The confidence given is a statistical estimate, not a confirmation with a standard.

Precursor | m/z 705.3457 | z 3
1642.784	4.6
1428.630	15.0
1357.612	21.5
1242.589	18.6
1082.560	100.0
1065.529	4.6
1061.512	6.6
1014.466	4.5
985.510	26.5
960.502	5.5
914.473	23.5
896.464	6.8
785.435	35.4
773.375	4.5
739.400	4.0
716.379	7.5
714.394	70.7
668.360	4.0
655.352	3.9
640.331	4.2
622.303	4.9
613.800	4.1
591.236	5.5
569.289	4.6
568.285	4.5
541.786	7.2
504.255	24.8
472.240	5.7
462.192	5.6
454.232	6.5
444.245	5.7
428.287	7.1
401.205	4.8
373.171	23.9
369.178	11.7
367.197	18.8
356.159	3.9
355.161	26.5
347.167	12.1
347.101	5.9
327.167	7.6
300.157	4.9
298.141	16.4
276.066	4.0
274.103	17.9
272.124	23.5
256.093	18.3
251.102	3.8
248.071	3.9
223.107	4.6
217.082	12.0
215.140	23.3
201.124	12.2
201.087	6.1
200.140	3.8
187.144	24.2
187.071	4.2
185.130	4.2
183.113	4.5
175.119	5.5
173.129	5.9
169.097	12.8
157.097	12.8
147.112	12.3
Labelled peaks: y10+ 1082.560 | y6+ 714.394 | y7+ 785.435 | b4-H2O+ 355.161 | y9+ 985.510 | y4+ 504.255 | internal-TL-CO 187.144 | b4+ 373.171 | b3+ 272.124 | y8+ 914.473 | internal-TL 215.140 | y12+ 1357.612 | y3+ 367.197 | y11+ 1242.589 | internal-GDT-H2O 256.093 | internal-GDT 274.103 | internal-PAE 298.141 | b2+ 157.097 | internal-PA 169.097 | y1+ 147.112 | internal-TV 201.124 | internal-DT 217.082 | internal-PAEA 369.178 | y10++ 541.786 | y8-H2O+ 896.464 | b5-H2O+ 454.232 | internal-AE 201.087 | internal-TV-CO 173.129 | internal-ADC[+57.0215] 347.101 | a5+ 444.245 | b5+ 472.240 | internal-LAD 300.157 | internal-TLAD 401.205 | y10-NH3+ 1065.529 | y15+ 1642.784 | internal-PLHGY 568.285 | internal-TV-H2O 183.113 | b10-H2O+ 1014.466 | internal-LA 185.130 | internal-AD 187.071 | b8-H2O+ 739.400 | b7-H2O+ 668.360 | internal-DC[+57.0215] 276.066 | internal-DC[+57.0215]-CO 248.071
Plausible peptides:
* VGDTVTLADC[+57.0215]PAEAPLHGYK, probability 99%
Modified residues: carbamidomethylation on C10
Calculated monoisotopic mass: 2113.0150 Da
Share of listed intensity explained: 85%
Bonds covered: 14 of 19
From protein: Elongation factor 4 (lepA, Q8DTF3)
Species: Streptococcus mutans

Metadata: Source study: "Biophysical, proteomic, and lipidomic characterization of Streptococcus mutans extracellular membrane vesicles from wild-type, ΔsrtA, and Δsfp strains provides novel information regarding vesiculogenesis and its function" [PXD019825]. Source species: Streptococcus mutans serotype C. Sample conditions: material: cytoplasmic membrane; medium: Terleckyj defined medium; genotype: sfp deletion. Peptides were generated by digestion with trypsin. Mass spectrometer: Q Exactive HF.